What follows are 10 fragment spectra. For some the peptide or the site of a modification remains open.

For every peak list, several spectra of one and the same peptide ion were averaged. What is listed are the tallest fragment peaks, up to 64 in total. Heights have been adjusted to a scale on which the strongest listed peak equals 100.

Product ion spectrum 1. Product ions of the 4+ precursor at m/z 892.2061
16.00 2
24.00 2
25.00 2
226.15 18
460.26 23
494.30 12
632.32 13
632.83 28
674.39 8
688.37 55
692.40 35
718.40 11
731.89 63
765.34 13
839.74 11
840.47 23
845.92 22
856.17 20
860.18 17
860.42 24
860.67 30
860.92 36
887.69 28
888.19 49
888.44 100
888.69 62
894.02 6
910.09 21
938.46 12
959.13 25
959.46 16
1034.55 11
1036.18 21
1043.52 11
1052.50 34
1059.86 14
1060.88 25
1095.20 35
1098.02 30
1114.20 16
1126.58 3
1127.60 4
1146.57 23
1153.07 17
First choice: KPYAPPLWATHLSPMPC[+57.0215]HTFSLGHFPTPIHK
Chance of being right: 90%
Modifications: carbamidomethylation on C17
Elemental formula: C169H245N43O39S2
Theoretical neutral mass: 3564.7951 Da
Bond coverage: 9 of 30
Stretches of unproven order: P5-L12, P14-M15, P16-F25, P26-T27, P28-K31
Assigned peaks: b(13)++ (731.89); b(12)++ (688.37); y(30)++++ 3rd isotope (860.92); y(6) (692.40); y(18)++ (1052.50); y(30)++++ 2nd isotope (860.67); parent-H2O++++ (887.69); y(30)++++ isotope (860.42); y(30)+++ (1146.57); b(4) (460.26); b(15)++ (845.92); y(27)+++ (1036.18); b(2) (226.15); y(30)++++ (860.18); y(29)+++ (1114.20); y(28)+++ (1059.86); y(4) (494.30); y(16)++ (938.46); y(18)-H2O++ (1043.52); y(6)-H2O (674.39)

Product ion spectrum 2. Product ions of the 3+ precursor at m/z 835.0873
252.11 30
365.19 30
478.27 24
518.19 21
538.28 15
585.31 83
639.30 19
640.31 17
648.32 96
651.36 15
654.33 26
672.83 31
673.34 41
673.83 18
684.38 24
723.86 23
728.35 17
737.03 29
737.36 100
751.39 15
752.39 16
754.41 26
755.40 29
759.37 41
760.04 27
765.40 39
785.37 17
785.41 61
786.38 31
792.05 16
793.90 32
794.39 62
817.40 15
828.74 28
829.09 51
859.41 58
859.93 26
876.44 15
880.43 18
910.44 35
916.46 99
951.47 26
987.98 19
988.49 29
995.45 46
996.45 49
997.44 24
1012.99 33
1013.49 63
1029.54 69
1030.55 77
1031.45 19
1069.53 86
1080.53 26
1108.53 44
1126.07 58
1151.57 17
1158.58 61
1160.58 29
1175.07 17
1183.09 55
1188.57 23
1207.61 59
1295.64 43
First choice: HN[+0.9840]IIC[+57.0215]IEDLVHEIMTVGPHFK
Chance of being right: 99%
Modifications: deamidation on N2 and carbamidomethylation on C5
Elemental formula: C112H175N29O32S2
Theoretical neutral mass: 2502.2399 Da
Bond coverage: 14 of 20
Stretches of unproven order: H1-N2, E7-D8, L9-V10, P18-K21
Assigned peaks: y(8) (916.46); y(11)++ (648.32); y(18)++ (1069.53); y(5) (585.31); y(9) isotope (1030.55); y(9) (1029.54); y(17)++ isotope (1013.49); b(13)++ (794.39); y(7) (785.41); y(10) (1158.58); y(19)++ (1126.07); parent-H2O+++ (829.09); b(8) (996.45); y(11) (1295.64); b(11)++ (673.34); b(15)++ (910.44); y(17)++ (1012.99); b(17)++ (988.49); y(13)++ (754.41); b(14)++ (859.93); b(16)-NH3++ (951.47); y(6) (684.38); b(8) isotope (997.44); internal C[+57.0215]IED (518.19); b(5) (639.30); b(11)++ isotope (673.83); b(13)-H2O++ (785.37); y(20)-NH3++ (1175.07); b(6) (752.39); y(15)++ (876.44)

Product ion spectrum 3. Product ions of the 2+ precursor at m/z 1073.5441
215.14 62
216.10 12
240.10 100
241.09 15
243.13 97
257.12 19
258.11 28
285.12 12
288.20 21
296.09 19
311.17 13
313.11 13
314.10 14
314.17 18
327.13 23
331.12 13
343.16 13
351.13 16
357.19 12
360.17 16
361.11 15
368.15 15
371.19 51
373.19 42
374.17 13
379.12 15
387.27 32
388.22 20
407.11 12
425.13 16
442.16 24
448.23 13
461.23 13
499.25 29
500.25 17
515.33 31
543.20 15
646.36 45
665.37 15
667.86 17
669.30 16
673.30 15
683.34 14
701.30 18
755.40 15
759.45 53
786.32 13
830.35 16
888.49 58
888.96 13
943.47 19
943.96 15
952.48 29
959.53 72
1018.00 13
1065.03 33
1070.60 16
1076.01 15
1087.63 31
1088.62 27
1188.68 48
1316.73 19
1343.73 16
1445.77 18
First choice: IEQQSDEQTKAEIMQVLR
Chance of being right: 99%
Modifications: none
Elemental formula: C89H152N26O33S
Theoretical neutral mass: 2145.0736 Da
Bond coverage: 14 of 17
Organism: Zea mays
Stretches of unproven order: I1-E2, S5-D6, L17-R18
Assigned peaks: internal EQ-H2O (240.10); b(2) (243.13); y(8) (959.53); a(2) (215.14); y(7) (888.49); y(6) (759.45); b(3) (371.19); y(10) (1188.68); y(5) (646.36); internal IMQ (373.19); parent-NH3++ (1065.03); y(3) (387.27); y(9) (1087.63); y(4) (515.33); y(16)++ (952.48); b(4) (499.25); internal EQ (258.11); y(9) isotope (1088.62); y(2) (288.20); y(16)-H2O++ (943.47); internal QQ (257.12); y(11) (1316.73); internal AEI (314.17); b(6) (701.30); y(12) (1445.77); b(4) isotope (500.25); b(7) (830.35); y(9)-NH3 (1070.60); y(16)-NH3++ (943.96); internal EIM (374.17); internal QSD (331.12); internal QSD-H2O (313.11)

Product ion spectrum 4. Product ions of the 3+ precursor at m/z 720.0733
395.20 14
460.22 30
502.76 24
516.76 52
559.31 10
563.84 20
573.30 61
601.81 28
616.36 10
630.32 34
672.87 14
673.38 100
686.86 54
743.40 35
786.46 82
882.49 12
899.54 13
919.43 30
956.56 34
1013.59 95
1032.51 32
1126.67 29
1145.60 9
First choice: KEHPPVC[+57.0215]AILGGILGQEVIK
Chance of being right: 90%
Modifications: carbamidomethylation on C7
Elemental formula: C97H164N26O27S
Theoretical neutral mass: 2157.1980 Da
Bond coverage: 9 of 19
Stretches of unproven order: K1-H3, P4-A8, Q16-K20
Assigned peaks: y(6) (673.38); y(10) (1013.59); y(7) (786.46); b(10)++ (573.30); b(13)++ (686.86); b(9)++ (516.76); b(14)++ (743.40); y(9) (956.56); b(12)++ (630.32); b(9) (1032.51); b(8) (919.43); b(8)++ (460.22); y(11) (1126.67); b(11)++ (601.81); y(11)++ (563.84); b(3) (395.20); y(8) (899.54); y(17)++ (882.49); y(5) (616.36); b(10) (1145.60)

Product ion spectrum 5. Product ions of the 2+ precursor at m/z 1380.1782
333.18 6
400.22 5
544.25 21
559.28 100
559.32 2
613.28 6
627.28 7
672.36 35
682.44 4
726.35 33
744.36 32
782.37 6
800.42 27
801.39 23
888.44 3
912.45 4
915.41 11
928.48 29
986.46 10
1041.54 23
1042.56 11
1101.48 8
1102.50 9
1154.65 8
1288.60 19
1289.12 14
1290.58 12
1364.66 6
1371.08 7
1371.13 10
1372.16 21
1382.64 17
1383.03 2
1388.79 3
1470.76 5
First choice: LAC[+57.0215]QATVGNADSTGQMIIQQLPEWK
Chance of being right: 99%
Modifications: carbamidomethylation on C3
Elemental formula: C118H191N33O39S2
Theoretical neutral mass: 2758.3418 Da
Bond coverage: 14 of 24
Stretches of unproven order: L1-A5, T6-V7, S12-T13, G14-M16, P22-E23, W24-K25
Assigned peaks: y(4) (559.28); y(5) (672.36); b(7)-H2O (726.35); b(7) (744.36); y(7) (928.48); y(6) (800.42); y(8) (1041.54); b(8) (801.39); b(5) (544.25); y(8) isotope (1042.56); b(9) (915.41); b(10) (986.46); parent-H2O++ (1371.13); b(11) isotope (1102.50); b(11) (1101.48); y(9) (1154.65); b(6)-H2O (627.28); y(2) (333.18); y(12) (1470.76)

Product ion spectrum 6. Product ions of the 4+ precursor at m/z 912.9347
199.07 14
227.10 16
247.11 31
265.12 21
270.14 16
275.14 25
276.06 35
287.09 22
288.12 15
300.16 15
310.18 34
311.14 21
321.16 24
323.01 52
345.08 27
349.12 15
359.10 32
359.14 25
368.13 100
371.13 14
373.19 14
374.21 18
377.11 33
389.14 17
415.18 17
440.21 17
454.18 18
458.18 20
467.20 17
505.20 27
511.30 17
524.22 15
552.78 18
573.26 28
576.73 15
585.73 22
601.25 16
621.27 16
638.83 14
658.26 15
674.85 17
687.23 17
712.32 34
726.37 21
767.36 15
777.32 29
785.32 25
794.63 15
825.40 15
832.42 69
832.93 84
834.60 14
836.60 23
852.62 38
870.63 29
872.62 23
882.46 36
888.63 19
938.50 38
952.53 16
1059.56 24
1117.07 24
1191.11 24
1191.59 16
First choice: GYM[+15.9949]VGNGVC[+57.0215]DTVFDGNALVPFAHGMALISESIYK
Chance of being right: 90%
Modifications: oxidation on M3 and carbamidomethylation on C9
Elemental formula: C162H246N40O50S3
Theoretical neutral mass: 3647.7099 Da
Bond coverage: 11 of 33
Stretches of unproven order: G1-M3, N6-F13, G15-A17, L18-V19, P20-A22, H23-A26, S29-I32, Y33-K34
Assigned peaks: b(3) (368.13); y(15)++ isotope (832.93); y(15)++ (832.42); y(17)++ (938.50); y(2) (310.18); internal C[+57.0215]DT (377.11); internal C[+57.0215]DT-H2O (359.10); b(8)-NH3 (777.32); y(20)++ (1059.56); y(21)++ (1117.07); internal DGN (287.09); y(6) (726.37); y(12)++ (674.85); b(4) (467.20); y(8) (952.53); b(5) (524.22); internal GMAL (373.19)

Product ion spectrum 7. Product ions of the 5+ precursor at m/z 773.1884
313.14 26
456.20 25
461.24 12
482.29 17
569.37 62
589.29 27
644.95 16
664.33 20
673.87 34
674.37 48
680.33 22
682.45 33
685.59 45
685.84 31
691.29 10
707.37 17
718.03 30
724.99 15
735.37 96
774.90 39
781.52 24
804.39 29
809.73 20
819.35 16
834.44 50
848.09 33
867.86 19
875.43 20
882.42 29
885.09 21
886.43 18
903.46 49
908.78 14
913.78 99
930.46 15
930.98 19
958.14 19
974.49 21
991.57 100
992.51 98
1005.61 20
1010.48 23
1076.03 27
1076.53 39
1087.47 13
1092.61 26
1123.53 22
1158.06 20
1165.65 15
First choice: IQHGLDAVSAMPTNLYGPHDNFHPEN[+0.9840]SHVLPALIR
Chance of being right: 80%
Alternatives: IQHGLDAVSAMPTNLYGPHDN[+0.9840]FHPENSHVLPALIR (prob. 5%)
Assigned peaks (top candidate): y(24)+++ (913.78); b(10) (992.51); b(7) (735.37); y(5) (569.37); b(8) (834.44); b(9)-H2O (903.46); y(12)++ isotope (674.37); y(19)++ isotope (1076.53); y(12)++ (673.87); y(6) (682.45); y(19)++ (1076.03); internal PTNLY (589.29); internal PTN (313.14); y(7) (781.52); b(10)-H2O (974.49); b(6) (664.33); y(9) (1005.61); y(21)+++ (809.73); y(16)++ isotope (930.98); a(7) (707.37); y(16)++ (930.46); b(9)++ (461.24)

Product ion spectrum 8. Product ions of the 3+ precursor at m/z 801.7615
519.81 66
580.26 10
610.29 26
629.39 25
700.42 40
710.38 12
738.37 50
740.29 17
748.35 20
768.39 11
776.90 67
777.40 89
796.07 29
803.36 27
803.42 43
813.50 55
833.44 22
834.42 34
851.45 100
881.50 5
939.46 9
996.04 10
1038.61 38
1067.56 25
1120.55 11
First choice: IANDPVQIPGDMNPQLADLLLR
Chance of being right: 90%
Modifications: none
Elemental formula: C105H175N29O33S
Theoretical neutral mass: 2402.2628 Da
Bond coverage: 7 of 21
Stretches of unproven order: I1-Q7, P9-D11, M12-N13, P14-Q15, D18-R22
Assigned peaks: b(8) (851.45); y(14)++ isotope (777.40); y(14)++ (776.90); y(9)++ (519.81); y(7) (813.50); b(7) (738.37); y(6) (700.42); y(9) (1038.61); b(8)-NH3 (834.42); parent-NH3+++ (796.07); y(5) (629.39); y(15)++ (833.44); a(7) (710.38); b(11) (1120.55); y(14)-NH3++ (768.39)

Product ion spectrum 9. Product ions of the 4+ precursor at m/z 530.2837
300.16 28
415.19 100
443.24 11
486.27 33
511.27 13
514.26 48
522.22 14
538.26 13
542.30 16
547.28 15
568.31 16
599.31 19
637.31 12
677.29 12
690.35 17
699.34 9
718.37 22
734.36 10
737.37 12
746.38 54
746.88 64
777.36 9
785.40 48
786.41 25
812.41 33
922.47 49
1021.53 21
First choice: IWDVIGGGWLVHSVESHVK
Chance of being right: 90%
Modifications: none
Elemental formula: C99H148N26O26
Theoretical neutral mass: 2117.1058 Da
Bond coverage: 8 of 18
Stretches of unproven order: I1-W2, G6-L10, S13-V14, E15-K19
Assigned peaks: b(3) (415.19); y(14)++ isotope (746.88); y(14)++ (746.38); y(8) (922.47); b(4) (514.26); y(7) (785.40); a(4) (486.27); b(2) (300.16); y(7) isotope (786.41); y(9) (1021.53); y(5) (599.31); y(9)++ (511.27); y(14)-H2O++ (737.37)

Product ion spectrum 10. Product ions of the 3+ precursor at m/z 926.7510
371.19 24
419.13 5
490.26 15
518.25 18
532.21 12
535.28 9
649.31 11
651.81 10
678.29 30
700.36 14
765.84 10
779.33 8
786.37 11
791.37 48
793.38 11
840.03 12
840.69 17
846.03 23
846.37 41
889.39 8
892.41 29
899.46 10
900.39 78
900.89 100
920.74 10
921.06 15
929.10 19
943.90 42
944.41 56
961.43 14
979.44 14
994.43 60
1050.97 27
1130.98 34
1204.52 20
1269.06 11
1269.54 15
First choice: IEQFC[+57.0215]ITSPN[+0.9840]GNDSWEIHEEMLK
Chance of being right: 85%
Alternatives: IEQFC[+57.0215]ITSPNGN[+0.9840]DSWEIHEEMLK (prob. 5%)
Modifications: carbamidomethylation on C5 and deamidation on N10
Elemental formula: C120H180N30O42S2
Theoretical neutral mass: 2777.2313 Da
Bond coverage: 11 of 22
Stretches of unproven order: I1-E2, P9-G11, N12-E16, E19-K23
Assigned peaks (top candidate): y(15)++ isotope (900.89); y(15)++ (900.39); y(17)++ (994.43); y(16)++ isotope (944.41); b(6) (791.37); y(16)++ (943.90); y(21)+++ isotope (846.37); y(19)++ (1130.98); b(5) (678.29); b(7) (892.41); y(18)++ (1050.97); b(3) (371.19); y(21)+++ (846.03); y(20)++ (1204.52); b(4) (518.25); parent-NH3+++ (921.06); a(4) (490.26); b(8) (979.44); b(8)-H2O (961.43); y(5) (649.31); y(6) (786.37); parent-H2O+++ (920.74); y(12)++ (765.84); y(7) (899.46)

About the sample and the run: Sample organism: Zea mays. Ions fragmented via CID.